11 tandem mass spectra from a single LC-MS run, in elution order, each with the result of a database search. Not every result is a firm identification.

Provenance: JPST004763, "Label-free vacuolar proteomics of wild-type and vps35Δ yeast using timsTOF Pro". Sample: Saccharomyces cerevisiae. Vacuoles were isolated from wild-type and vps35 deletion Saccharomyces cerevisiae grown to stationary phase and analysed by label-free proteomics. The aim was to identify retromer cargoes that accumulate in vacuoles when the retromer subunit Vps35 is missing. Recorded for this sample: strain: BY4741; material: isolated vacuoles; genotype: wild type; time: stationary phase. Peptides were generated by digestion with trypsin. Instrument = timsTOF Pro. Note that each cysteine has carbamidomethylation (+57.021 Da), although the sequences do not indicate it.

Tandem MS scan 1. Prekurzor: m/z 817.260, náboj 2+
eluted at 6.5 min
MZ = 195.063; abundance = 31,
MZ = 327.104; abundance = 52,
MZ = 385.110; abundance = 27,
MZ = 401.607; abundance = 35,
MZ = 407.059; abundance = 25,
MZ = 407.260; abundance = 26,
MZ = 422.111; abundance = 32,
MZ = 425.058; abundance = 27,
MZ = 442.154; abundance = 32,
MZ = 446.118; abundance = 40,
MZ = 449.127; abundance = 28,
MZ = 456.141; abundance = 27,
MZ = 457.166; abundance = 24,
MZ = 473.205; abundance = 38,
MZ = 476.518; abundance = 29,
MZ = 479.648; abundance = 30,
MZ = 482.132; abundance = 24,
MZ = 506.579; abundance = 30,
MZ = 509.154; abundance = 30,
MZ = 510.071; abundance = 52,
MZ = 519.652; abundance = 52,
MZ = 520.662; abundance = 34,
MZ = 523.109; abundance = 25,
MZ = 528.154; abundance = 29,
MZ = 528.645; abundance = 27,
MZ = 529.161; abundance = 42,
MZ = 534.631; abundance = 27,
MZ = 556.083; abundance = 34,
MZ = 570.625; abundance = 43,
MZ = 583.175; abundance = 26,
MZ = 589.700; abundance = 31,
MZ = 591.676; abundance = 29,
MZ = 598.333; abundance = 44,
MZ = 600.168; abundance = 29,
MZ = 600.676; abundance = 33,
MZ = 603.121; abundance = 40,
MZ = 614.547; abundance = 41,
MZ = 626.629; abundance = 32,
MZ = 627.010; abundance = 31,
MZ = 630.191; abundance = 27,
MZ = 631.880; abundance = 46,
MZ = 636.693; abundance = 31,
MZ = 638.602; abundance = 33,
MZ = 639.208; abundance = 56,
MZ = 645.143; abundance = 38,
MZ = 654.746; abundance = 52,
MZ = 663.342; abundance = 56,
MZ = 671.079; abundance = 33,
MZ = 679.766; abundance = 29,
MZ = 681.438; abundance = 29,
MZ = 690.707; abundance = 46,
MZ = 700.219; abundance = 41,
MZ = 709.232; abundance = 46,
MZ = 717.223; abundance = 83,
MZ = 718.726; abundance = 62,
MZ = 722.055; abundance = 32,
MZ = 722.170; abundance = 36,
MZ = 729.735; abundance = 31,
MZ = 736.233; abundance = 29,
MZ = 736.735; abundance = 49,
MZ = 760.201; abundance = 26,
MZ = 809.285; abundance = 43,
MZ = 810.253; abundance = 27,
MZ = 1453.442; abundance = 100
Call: no confident match

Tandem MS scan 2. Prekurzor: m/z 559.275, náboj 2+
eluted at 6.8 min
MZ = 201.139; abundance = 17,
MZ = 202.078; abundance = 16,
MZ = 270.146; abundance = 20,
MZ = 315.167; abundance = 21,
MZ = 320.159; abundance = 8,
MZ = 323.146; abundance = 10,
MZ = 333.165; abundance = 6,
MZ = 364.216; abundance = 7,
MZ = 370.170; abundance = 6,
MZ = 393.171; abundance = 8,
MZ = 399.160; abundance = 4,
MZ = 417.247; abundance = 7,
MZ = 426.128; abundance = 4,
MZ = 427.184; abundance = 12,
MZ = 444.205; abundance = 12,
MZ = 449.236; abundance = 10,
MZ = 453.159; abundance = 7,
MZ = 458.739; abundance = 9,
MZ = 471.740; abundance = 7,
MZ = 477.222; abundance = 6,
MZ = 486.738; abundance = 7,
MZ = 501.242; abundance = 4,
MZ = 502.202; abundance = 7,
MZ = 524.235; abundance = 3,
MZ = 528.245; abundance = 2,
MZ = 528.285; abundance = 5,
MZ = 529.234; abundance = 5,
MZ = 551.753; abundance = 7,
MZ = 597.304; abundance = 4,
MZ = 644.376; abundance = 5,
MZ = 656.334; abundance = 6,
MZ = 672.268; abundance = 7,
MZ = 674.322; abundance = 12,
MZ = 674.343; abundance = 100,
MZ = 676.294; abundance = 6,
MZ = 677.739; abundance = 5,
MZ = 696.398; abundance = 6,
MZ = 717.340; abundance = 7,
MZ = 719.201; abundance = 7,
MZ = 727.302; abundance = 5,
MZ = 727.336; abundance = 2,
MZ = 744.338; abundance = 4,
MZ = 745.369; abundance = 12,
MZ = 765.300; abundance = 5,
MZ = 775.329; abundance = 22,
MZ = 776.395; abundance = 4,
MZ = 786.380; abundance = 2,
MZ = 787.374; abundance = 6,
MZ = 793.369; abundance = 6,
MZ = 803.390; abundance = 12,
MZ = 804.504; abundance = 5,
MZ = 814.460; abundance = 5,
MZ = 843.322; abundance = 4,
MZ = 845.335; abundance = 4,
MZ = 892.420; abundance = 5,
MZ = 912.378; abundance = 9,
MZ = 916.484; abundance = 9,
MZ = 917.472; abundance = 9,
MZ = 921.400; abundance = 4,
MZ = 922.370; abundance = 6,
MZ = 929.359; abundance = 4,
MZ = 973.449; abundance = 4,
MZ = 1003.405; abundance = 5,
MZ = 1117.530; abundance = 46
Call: no reliable match

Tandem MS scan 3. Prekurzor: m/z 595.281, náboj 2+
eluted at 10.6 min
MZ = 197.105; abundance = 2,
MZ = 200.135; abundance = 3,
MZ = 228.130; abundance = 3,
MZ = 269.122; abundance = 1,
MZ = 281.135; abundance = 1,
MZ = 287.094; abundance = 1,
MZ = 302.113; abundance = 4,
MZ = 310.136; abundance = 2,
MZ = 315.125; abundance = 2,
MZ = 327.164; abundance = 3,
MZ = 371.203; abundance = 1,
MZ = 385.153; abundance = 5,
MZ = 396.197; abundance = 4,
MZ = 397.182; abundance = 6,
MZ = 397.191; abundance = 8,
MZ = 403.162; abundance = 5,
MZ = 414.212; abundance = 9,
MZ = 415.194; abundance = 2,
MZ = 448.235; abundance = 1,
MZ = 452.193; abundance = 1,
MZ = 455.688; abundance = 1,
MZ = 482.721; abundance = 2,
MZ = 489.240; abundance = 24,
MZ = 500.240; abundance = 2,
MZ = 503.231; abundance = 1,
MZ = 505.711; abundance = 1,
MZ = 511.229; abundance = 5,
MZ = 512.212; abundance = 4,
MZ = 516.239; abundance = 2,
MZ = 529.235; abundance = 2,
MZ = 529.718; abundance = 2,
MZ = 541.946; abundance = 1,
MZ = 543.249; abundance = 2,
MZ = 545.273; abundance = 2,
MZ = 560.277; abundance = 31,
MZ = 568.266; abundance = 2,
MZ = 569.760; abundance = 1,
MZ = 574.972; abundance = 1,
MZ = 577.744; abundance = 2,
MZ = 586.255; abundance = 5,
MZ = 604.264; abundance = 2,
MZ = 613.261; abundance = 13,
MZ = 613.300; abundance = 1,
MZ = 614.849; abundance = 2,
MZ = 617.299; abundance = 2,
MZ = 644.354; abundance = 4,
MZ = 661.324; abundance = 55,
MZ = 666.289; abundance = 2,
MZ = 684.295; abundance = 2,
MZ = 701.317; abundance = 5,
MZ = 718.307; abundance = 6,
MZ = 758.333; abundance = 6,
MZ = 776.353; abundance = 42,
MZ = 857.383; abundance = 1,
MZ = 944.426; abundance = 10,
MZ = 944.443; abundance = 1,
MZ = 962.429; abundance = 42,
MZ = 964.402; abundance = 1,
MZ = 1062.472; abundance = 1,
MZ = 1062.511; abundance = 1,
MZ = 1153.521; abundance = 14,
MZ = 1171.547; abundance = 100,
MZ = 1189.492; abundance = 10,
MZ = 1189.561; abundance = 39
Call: no peptide assigned

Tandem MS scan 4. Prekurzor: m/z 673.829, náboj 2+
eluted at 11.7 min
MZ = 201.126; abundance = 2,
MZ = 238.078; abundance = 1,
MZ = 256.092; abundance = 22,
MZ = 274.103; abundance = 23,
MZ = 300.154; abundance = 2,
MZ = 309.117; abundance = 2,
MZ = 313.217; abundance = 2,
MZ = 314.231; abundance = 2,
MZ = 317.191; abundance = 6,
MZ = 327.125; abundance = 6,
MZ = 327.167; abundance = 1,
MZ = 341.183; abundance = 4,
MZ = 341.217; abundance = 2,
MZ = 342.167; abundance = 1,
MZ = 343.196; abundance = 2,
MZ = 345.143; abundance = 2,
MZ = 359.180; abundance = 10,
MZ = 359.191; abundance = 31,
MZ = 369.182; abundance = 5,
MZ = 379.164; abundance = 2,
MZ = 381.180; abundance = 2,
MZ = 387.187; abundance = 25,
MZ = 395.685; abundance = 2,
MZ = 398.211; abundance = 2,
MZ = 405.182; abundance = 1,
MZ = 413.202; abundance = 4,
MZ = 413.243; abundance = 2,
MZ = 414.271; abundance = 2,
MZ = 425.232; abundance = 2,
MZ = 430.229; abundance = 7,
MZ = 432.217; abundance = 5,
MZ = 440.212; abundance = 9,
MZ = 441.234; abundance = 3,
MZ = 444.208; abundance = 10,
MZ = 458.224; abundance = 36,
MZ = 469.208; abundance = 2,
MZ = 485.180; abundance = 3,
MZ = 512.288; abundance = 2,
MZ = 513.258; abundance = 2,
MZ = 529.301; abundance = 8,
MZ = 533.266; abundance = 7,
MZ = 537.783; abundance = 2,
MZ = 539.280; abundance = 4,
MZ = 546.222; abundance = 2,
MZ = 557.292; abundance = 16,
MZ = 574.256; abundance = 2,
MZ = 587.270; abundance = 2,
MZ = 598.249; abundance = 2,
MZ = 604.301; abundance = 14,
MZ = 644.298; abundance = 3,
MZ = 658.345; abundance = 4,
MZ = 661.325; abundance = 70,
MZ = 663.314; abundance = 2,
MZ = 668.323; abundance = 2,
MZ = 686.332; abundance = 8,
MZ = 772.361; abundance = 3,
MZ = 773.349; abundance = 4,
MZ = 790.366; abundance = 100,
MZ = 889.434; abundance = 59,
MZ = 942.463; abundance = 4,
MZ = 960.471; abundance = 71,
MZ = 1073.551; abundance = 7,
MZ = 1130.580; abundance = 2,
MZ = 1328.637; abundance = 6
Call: unidentified

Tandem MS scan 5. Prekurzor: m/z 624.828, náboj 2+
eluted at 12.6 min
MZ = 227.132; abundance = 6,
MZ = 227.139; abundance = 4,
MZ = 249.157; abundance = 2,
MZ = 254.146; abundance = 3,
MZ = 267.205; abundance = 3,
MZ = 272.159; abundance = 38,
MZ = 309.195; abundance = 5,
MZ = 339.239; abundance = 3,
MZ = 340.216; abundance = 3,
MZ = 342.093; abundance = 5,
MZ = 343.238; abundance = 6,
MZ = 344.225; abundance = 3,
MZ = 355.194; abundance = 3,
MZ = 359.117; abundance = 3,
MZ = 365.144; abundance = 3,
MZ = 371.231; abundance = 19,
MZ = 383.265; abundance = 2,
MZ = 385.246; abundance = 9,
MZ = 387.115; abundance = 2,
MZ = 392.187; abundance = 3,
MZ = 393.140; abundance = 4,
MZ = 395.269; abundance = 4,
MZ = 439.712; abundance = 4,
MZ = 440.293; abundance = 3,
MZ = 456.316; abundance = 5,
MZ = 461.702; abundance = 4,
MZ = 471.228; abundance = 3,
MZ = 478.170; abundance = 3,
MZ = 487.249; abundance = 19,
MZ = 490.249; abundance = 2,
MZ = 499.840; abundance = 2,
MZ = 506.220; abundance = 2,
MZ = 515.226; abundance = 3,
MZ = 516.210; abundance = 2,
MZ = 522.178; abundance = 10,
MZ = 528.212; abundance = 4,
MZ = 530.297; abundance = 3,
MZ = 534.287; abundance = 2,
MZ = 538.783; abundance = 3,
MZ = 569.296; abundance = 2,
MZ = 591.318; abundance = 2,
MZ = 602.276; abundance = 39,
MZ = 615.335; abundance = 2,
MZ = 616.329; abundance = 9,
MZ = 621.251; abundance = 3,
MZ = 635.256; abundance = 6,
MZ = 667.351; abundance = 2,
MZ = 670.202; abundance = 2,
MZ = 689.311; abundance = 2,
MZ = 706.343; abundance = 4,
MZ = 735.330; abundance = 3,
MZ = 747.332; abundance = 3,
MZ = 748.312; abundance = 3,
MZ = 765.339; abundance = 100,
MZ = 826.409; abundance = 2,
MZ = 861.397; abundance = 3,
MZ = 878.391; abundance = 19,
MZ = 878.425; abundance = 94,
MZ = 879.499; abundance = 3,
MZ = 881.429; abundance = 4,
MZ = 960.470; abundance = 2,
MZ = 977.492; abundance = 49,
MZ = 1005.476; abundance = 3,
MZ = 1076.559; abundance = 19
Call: no confident match

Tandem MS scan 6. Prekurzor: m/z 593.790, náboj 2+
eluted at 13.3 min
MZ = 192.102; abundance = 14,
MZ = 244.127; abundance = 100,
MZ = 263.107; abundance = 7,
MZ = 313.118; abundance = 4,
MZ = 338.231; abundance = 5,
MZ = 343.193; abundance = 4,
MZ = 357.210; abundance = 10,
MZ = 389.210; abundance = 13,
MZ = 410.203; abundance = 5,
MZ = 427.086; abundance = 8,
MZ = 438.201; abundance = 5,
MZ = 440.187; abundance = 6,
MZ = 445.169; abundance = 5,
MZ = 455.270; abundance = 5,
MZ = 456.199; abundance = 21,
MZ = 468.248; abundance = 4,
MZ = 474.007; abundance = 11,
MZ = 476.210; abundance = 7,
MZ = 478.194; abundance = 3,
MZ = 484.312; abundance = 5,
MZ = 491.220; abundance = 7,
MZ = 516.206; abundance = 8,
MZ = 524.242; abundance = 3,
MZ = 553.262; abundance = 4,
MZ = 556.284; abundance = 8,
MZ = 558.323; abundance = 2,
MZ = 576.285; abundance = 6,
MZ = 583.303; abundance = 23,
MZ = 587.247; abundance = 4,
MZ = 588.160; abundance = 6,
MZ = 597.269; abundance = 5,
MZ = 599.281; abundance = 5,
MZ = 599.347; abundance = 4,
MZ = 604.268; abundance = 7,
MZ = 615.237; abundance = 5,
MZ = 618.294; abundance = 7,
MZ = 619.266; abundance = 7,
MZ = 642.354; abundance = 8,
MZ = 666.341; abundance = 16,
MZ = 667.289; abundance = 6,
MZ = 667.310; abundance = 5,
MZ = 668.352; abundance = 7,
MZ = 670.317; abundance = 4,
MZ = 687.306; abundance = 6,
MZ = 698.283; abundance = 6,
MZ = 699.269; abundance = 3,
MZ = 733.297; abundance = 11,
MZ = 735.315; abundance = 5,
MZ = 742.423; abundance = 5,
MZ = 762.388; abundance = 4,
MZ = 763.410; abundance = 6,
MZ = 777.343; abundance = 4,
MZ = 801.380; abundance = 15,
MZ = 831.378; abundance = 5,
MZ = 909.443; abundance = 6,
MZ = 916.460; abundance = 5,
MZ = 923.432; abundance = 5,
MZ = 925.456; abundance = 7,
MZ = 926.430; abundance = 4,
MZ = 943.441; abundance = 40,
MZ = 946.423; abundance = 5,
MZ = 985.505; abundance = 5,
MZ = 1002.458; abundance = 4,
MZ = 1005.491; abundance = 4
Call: no peptide assigned

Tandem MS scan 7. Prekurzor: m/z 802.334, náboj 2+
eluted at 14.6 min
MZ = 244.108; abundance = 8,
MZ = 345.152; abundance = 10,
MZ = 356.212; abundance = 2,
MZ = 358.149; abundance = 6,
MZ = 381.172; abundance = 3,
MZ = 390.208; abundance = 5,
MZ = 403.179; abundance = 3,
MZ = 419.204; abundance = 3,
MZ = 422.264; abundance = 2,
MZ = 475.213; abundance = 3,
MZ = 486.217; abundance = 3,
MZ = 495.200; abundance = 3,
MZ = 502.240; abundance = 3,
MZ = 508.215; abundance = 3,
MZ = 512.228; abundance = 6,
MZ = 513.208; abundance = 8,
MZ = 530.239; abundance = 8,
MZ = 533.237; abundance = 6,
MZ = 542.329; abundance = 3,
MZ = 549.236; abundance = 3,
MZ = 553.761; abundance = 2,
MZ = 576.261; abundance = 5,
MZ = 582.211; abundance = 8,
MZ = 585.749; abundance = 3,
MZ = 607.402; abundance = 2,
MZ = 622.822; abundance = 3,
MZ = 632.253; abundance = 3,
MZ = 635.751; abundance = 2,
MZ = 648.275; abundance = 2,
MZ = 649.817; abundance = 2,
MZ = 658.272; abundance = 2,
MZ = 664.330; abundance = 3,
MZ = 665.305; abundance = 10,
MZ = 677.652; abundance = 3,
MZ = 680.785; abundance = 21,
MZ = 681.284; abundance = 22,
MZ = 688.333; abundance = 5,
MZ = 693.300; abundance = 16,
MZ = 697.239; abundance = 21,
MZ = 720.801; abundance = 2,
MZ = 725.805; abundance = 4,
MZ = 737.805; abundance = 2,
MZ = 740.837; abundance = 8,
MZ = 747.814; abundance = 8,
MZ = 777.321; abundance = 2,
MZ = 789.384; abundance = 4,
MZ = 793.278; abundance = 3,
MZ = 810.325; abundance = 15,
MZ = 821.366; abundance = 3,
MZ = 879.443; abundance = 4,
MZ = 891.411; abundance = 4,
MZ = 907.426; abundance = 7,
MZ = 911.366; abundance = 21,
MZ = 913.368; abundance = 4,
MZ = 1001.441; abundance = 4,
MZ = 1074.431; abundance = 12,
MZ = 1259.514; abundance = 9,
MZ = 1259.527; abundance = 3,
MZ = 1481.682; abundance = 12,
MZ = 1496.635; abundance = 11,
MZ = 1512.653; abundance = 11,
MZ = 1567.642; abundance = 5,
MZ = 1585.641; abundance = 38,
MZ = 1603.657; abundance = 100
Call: no confident match

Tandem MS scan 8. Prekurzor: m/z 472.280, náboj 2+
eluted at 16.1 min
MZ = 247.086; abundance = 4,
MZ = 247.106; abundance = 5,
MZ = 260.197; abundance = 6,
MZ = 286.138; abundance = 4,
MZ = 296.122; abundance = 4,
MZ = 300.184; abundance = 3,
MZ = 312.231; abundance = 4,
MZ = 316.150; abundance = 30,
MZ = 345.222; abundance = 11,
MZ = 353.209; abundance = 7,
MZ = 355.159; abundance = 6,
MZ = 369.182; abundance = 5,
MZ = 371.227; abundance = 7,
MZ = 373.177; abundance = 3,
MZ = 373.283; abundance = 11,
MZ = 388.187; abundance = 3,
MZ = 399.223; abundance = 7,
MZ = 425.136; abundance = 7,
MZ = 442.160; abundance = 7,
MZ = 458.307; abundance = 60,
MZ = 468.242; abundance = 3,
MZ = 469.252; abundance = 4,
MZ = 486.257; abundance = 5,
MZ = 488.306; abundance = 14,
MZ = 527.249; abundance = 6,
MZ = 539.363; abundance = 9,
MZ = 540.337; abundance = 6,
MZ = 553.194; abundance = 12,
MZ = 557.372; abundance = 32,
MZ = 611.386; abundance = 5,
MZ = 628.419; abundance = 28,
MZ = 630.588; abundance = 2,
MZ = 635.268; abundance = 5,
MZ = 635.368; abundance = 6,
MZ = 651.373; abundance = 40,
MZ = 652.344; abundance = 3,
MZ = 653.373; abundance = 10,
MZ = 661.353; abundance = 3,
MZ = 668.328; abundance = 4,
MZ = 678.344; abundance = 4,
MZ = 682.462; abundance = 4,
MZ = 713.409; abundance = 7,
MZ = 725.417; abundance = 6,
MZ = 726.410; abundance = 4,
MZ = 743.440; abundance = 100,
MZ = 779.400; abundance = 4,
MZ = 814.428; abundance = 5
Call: unassigned

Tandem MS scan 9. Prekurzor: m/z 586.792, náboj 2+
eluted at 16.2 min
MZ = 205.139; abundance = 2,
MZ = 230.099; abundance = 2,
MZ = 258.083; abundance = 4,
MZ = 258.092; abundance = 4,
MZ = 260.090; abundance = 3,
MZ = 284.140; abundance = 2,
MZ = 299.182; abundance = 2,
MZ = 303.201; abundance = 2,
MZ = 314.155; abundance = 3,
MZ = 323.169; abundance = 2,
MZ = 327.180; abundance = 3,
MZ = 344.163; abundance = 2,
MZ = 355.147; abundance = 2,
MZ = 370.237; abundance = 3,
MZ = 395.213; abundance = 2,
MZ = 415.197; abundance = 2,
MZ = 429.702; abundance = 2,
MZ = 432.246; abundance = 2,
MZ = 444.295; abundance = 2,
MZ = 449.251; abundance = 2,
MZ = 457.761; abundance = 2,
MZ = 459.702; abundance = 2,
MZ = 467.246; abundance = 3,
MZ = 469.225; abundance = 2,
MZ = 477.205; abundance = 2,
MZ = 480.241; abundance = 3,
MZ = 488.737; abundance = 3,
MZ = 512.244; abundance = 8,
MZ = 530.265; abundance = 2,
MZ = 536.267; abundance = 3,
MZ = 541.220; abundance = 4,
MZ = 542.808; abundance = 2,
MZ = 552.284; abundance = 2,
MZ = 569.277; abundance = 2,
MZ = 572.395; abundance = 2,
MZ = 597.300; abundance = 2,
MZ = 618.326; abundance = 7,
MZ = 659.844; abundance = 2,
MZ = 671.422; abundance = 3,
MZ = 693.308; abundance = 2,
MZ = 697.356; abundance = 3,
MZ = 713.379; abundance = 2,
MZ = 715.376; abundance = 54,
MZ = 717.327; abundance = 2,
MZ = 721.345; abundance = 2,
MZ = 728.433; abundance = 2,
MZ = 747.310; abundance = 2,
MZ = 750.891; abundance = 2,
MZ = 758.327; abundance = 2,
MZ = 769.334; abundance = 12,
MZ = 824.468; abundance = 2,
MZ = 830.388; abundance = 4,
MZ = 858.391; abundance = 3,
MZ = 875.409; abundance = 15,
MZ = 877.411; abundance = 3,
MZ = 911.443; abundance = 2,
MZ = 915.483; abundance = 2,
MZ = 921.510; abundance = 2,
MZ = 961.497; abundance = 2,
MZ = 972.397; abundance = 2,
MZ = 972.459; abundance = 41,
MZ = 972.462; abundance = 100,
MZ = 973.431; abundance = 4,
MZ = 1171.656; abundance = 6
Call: no confident match

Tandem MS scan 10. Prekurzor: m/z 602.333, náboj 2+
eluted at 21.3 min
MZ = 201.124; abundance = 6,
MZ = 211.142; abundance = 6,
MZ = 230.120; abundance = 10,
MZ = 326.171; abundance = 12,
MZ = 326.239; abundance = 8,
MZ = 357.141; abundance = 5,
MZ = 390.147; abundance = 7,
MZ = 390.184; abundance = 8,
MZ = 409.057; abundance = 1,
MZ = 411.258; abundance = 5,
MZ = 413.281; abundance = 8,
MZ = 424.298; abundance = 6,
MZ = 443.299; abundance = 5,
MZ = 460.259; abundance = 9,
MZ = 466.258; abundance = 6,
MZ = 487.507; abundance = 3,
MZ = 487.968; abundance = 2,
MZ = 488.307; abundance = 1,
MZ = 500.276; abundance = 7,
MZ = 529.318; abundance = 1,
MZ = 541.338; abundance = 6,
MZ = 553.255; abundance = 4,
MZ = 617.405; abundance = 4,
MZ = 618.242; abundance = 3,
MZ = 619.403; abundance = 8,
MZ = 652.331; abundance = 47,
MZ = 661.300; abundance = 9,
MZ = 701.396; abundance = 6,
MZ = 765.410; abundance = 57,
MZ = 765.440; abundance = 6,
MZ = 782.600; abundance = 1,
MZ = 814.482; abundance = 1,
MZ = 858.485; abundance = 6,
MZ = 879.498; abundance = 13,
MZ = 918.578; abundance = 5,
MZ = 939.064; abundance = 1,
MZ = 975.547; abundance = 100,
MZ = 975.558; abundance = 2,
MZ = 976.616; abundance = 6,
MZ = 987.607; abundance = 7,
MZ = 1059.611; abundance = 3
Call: unassigned

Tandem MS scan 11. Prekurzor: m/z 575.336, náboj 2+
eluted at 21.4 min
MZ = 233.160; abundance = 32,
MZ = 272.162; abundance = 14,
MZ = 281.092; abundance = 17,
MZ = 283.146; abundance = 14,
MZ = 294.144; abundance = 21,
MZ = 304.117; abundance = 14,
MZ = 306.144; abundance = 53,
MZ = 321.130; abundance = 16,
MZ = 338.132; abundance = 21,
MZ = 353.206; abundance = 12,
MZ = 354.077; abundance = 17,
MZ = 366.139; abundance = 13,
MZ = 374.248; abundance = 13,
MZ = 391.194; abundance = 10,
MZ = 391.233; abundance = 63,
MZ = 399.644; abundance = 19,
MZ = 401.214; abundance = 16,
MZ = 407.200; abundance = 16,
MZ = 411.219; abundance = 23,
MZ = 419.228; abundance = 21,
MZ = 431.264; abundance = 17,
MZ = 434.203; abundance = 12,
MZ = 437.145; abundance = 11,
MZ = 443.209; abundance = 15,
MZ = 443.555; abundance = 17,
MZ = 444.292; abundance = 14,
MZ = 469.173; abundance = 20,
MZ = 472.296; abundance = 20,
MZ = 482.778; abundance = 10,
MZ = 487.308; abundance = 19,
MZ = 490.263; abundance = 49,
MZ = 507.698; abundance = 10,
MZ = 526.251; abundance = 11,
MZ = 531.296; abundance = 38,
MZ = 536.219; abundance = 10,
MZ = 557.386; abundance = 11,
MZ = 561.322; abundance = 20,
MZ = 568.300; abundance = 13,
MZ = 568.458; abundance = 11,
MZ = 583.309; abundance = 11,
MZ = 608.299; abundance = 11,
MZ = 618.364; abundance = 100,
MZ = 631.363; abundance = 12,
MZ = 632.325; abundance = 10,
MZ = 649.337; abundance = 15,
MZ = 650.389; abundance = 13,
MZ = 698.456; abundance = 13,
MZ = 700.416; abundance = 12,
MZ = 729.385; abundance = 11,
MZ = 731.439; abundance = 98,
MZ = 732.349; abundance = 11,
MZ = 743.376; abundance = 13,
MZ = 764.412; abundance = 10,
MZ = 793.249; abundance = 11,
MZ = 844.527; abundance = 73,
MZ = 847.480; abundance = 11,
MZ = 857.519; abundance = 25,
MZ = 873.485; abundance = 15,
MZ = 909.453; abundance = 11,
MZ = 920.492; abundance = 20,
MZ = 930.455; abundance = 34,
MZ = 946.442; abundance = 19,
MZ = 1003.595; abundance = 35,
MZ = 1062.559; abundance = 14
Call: none found